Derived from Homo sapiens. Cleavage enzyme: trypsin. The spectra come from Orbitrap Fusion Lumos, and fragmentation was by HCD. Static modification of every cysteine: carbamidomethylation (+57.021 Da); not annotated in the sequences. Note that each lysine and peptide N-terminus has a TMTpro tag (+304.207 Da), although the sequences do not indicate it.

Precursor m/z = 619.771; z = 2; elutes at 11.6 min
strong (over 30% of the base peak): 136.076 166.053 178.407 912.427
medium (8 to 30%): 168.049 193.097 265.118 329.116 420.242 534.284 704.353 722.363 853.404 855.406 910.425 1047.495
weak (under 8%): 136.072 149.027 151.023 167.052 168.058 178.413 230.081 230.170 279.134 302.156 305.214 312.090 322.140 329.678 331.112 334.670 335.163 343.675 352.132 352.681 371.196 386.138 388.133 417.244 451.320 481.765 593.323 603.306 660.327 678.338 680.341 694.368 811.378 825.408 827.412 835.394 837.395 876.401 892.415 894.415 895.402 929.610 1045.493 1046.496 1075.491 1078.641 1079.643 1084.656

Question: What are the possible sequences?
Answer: DNSTMGYM(ox), 0.99

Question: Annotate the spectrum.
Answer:
166.053,y1
136.076,imm Y
722.363,b4
910.425,b6
329.116,y2
704.353,b4-H2O
420.242,b1
265.118,y2-CH4SO
534.284,b2
853.404,b5
694.368,a4
603.306,b3-H2O
593.323,a3
825.408,a5
386.138,y3
835.394,b5-H2O
322.140,y3-CH4SO
892.415,b6-H2O
352.132,internal MGY
305.214,intact tag

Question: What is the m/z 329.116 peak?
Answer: What appears at m/z 329.116 is y2, namely the last 2 residues (YM), charge 1+.

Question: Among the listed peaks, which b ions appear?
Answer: b1, b2, b4, b5 and b6.